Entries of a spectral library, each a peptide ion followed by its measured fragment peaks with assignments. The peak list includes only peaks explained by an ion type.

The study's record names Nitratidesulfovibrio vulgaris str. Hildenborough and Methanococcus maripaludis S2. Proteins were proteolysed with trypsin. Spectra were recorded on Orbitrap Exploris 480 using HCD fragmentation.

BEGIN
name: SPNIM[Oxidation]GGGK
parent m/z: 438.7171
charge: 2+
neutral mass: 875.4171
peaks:
1) 104.053 (0.03) "immonium M"
2) 129.102 (0.17) "y1-H2O"
3) 130.087 (0.05) "y1-NH3"
4) 147.113 (0.07) "y1"
5) 157.097 (0.44) "a2"
6) 167.082 (0.02) "b2-H2O"
7) 184.109 (0.03) "internal PN-CO"
8) 185.092 (0.23) "b2"
9) 186.124 (0.02) "y2-H2O"
10) 200.140 (0.07) "internal NI-CO"
11) 204.135 (0.04) "y2"
12) 212.103 (0.11) "internal PN"
13) 228.136 (0.02) "internal NI"
14) 261.159 (0.03) "y3"
15) 281.126 (0.05) "b3-H2O"
16) 282.108 (0.09) "b3-NH3"
17) 289.654 (0.02) "y6 2+"
18) 299.136 (0.07) "b3"
19) 318.178 (0.19) "y4"
20) 319.107 (0.02) "internal M[Oxidation]GGG"
21) 325.189 (0.04) "internal PNI"
22) 363.202 (0.24) "y8-CH4SO 2+"
23) 386.688 (0.15) "y8-NH3 2+"
24) 395.200 (1.00) "y8 2+"
25) 401.215 (0.22) "y5-CH4SO"
26) 406.718 (0.08) "precursor-CH4SO 2+"
27) 429.715 (0.04) "precursor-H2O 2+"
28) 430.203 (0.16) "precursor-NH3 2+"
29) 465.213 (0.31) "y5"
30) 514.297 (0.19) "y6-CH4SO"
31) 578.299 (0.29) "y6"
32) 628.342 (0.31) "y7-CH4SO"
33) 675.315 (0.06) "y7-NH3"
34) 692.340 (0.61) "y7"
35) 725.396 (0.04) "y8-CH4SO"
36) 789.391 (0.06) "y8"
END
Est. probability: 0.99

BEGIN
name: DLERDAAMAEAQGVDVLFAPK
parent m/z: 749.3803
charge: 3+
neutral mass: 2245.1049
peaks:
1) 101.072 (0.14) "immonium Q"
2) 102.055 (0.35) "immonium E"
3) 104.053 (0.39) "immonium M"
4) 120.081 (0.14) "immonium F"
5) 129.103 (0.46) "y1-H2O"
6) 130.087 (0.40) "y1-NH3"
7) 147.113 (0.21) "y1"
8) 157.098 (0.16) "internal GV"
9) 173.093 (0.09) "internal AE-CO"
10) 175.091 (0.25) "internal AM-CO"
11) 200.103 (0.16) "internal AQ"
12) 201.088 (0.35) "internal AE"
13) 201.125 (0.10) "a2"
14) 203.085 (0.10) "internal AM"
15) 226.155 (0.13) "y2-H2O"
16) 244.167 (0.45) "y2"
17) 315.205 (0.30) "y3"
18) 358.163 (0.09) "b3"
19) 386.190 (0.12) "b7 2+"
20) 395.230 (0.08) "y7 2+"
21) 451.707 (0.18) "b8 2+"
22) 462.276 (0.20) "y4"
23) 487.226 (0.38) "b9 2+"
24) 528.303 (0.15) "y10-H2O 2+"
25) 551.750 (0.20) "b10 2+"
26) 575.359 (0.19) "y5"
27) 674.428 (0.16) "y6"
28) 679.807 (0.20) "b13 2+"
29) 700.328 (0.11) "b6"
30) 738.393 (0.08) "y14 2+"
31) 743.378 (0.09) "precursor-H2O 3+"
32) 771.368 (0.77) "b7"
33) 789.456 (0.47) "y7"
34) 888.529 (0.27) "y8"
35) 902.406 (0.90) "b8"
36) 945.551 (1.00) "y9"
37) 973.438 (0.74) "b9"
38) 1056.577 (0.20) "y10-NH3"
39) 1073.599 (0.26) "y10"
40) 1102.488 (0.65) "b10"
41) 1144.628 (0.16) "y11"
42) 1173.532 (0.33) "b11"
END
Est. probability: 0.99

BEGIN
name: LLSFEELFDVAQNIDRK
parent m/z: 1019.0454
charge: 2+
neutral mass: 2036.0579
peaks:
1) 102.056 (0.15) "immonium E"
2) 120.081 (0.35) "immonium F"
3) 129.102 (1.00) "y1-H2O"
4) 147.113 (0.18) "y1"
5) 199.181 (0.41) "a2"
6) 227.177 (0.30) "b2"
7) 303.215 (0.32) "y2"
8) 314.211 (0.17) "b3"
9) 364.152 (0.20) "internal SFE"
10) 418.243 (0.13) "y3"
11) 477.239 (0.13) "internal LSFE"
12) 493.194 (0.15) "internal SFEE"
13) 645.368 (0.26) "y5"
14) 701.356 (0.17) "b6-H2O"
15) 719.361 (0.34) "b6"
16) 773.424 (0.23) "y6"
17) 788.901 (0.12) "y13 2+"
18) 844.464 (0.74) "y7"
19) 905.955 (0.30) "y15 2+"
20) 906.453 (0.54) "y15 2+ M+1"
21) 943.542 (0.50) "y8"
22) 962.501 (0.13) "y16 2+"
23) 1010.025 (0.15) "precursor-H2O 2+"
24) 1010.531 (0.43) "precursor-NH3 2+"
25) 1041.541 (0.17) "y9-NH3"
26) 1058.558 (0.60) "y9"
27) 1188.599 (0.15) "y10-NH3"
28) 1205.633 (0.89) "y10"
29) 1318.727 (0.42) "y11"
30) 1447.753 (0.35) "y12"
31) 1576.817 (0.19) "y13"
32) 1577.818 (0.24) "y13 M+1"
END
Est. probability: 0.99

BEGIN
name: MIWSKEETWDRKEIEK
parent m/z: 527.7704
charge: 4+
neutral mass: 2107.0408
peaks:
1) 104.053 (0.39) "immonium M"
2) 129.102 (0.61) "y1-H2O"
3) 130.087 (0.16) "y1-NH3"
4) 147.113 (0.25) "y1"
5) 159.092 (0.39) "immonium W"
6) 217.137 (1.00) "a2"
7) 245.133 (0.11) "b2"
8) 258.149 (0.06) "y2-H2O"
9) 389.242 (0.06) "y3"
10) 530.945 (0.09) "y12 3+"
11) 559.952 (0.13) "y13 3+"
12) 602.820 (0.09) "y9 2+"
13) 621.980 (0.87) "y14 3+"
14) 659.675 (0.27) "y15 3+"
15) 722.862 (0.10) "y11-H2O 2+"
16) 731.864 (0.31) "y11 2+"
17) 775.386 (0.08) "b6"
18) 795.910 (0.24) "y12 2+"
19) 830.421 (0.09) "y13-H2O 2+"
20) 839.429 (0.62) "y13 2+"
END
Est. probability: 0.99

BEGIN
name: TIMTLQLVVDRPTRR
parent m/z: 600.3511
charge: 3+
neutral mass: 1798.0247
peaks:
1) 101.071 (0.05) "immonium Q"
2) 104.053 (0.04) "immonium M"
3) 175.120 (0.21) "y1"
4) 187.145 (1.00) "a2"
5) 197.130 (0.02) "b2-H2O"
6) 205.102 (0.02) "internal MT-CO"
7) 215.086 (0.02) "internal MT-H2O"
8) 215.140 (0.31) "b2"
9) 233.097 (0.03) "internal MT"
10) 245.131 (0.05) "internal IM"
11) 328.170 (0.01) "b3-H2O"
12) 343.215 (0.15) "y5 2+"
13) 346.181 (0.04) "b3"
14) 429.219 (0.03) "b4-H2O"
15) 447.231 (0.02) "b4"
16) 450.263 (0.02) "y7 2+"
17) 474.238 (0.01) "internal MTLQ"
18) 485.295 (0.02) "y12 3+"
19) 499.797 (0.06) "y8 2+"
20) 511.313 (0.01) "y4-H2O"
21) 528.975 (0.04) "y13 3+"
22) 542.309 (0.02) "b5-H2O"
23) 556.341 (0.10) "y9 2+"
24) 611.366 (0.03) "y10-H2O 2+"
25) 611.860 (0.06) "y10-NH3 2+"
26) 620.369 (0.15) "y10 2+"
27) 667.905 (0.03) "y11-H2O 2+"
28) 668.400 (0.05) "y5-NH3"
29) 671.344 (0.10) "b6-NH3"
30) 676.911 (0.16) "y11 2+"
31) 685.428 (0.04) "y5"
32) 718.431 (0.08) "y12-H2O 2+"
33) 718.928 (0.11) "y12-NH3 2+"
34) 727.437 (0.36) "y12 2+"
35) 783.952 (0.18) "y13-H2O 2+"
36) 784.449 (0.32) "y13-NH3 2+"
37) 792.958 (0.89) "y13 2+"
END
Est. probability: 0.99

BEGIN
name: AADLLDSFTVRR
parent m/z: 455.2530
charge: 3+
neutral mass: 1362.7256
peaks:
1) 112.087 (0.02) "immonium R-NH3"
2) 115.087 (0.36) "a2"
3) 120.081 (0.20) "immonium F"
4) 143.082 (0.24) "b2"
5) 175.120 (0.08) "y1"
6) 187.072 (0.02) "internal AD"
7) 199.181 (0.04) "internal LL-CO"
8) 201.124 (0.12) "internal TV"
9) 221.130 (0.10) "internal FT-CO"
10) 227.177 (0.02) "internal LL"
11) 229.119 (0.07) "internal DL"
12) 231.114 (0.02) "internal FT-H2O"
13) 249.124 (0.05) "internal FT"
14) 258.109 (0.16) "b3"
15) 300.157 (0.02) "internal ADL"
16) 339.708 (0.01) "y5 2+"
17) 342.202 (0.01) "internal DLL"
18) 343.200 (0.02) "a4"
19) 371.190 (0.01) "b4"
20) 374.217 (0.02) "y6-H2O 2+"
21) 383.223 (0.50) "y6 2+"
22) 432.225 (0.02) "y7-NH3 2+"
23) 440.737 (0.20) "y7 2+"
24) 488.277 (0.01) "y8-H2O 2+"
25) 488.769 (0.01) "y8-NH3 2+"
26) 497.280 (0.45) "y8 2+"
27) 514.312 (0.03) "y4-NH3"
28) 531.338 (0.02) "y4"
29) 544.813 (0.01) "y9-H2O 2+"
30) 553.822 (0.49) "y9 2+"
31) 602.333 (0.04) "y10-H2O 2+"
32) 611.335 (1.00) "y10 2+"
33) 637.851 (0.03) "y11-H2O 2+"
34) 638.343 (0.01) "y11-NH3 2+"
35) 646.854 (0.27) "y11 2+"
36) 748.414 (0.04) "y6-NH3"
37) 765.441 (0.02) "y6"
38) 863.442 (0.11) "y7-NH3"
39) 880.467 (0.03) "y7"
40) 976.532 (0.03) "y8-NH3"
END
Est. probability: 0.99